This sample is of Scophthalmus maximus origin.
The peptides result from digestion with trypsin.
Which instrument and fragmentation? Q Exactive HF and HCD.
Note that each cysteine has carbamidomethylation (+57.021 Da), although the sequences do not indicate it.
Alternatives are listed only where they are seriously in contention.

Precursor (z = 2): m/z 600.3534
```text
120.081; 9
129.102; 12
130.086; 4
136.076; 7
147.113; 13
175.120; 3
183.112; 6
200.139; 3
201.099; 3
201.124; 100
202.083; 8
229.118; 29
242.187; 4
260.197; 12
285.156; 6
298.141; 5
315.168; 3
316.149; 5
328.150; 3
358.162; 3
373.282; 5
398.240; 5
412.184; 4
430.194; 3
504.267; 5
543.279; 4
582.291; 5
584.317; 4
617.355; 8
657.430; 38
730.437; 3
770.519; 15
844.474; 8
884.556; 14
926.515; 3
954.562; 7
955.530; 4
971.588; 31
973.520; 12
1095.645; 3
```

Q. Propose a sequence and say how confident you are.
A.
#1 DLSNLGNLILK, probability 0.99

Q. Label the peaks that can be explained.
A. 201.124 a2, 657.430 y6, 971.588 y9, 229.118 b2, 770.519 y7, 884.556 y8, 147.113 y1, 260.197 y2, 129.102 y1-H2O, 202.083 int. SN, 954.562 y9-NH3, 285.156 int. NLG, 398.240 int. LGNL, 582.291 b6-H2O, 316.149 b3, 373.282 y3, 298.141 b3-H2O, 130.086 y1-NH3, 412.184 b4-H2O, 543.279 b5, 242.187 y2-H2O, 430.194 b4, 315.168 int. LSN
Another precursor seems to contribute: DIENIIDELK, charge 2, m/z 601.32; its peaks: 358.162 b3, 504.267 y4, 617.355 y5, 730.437 y6, 844.474 y7, 973.520 y8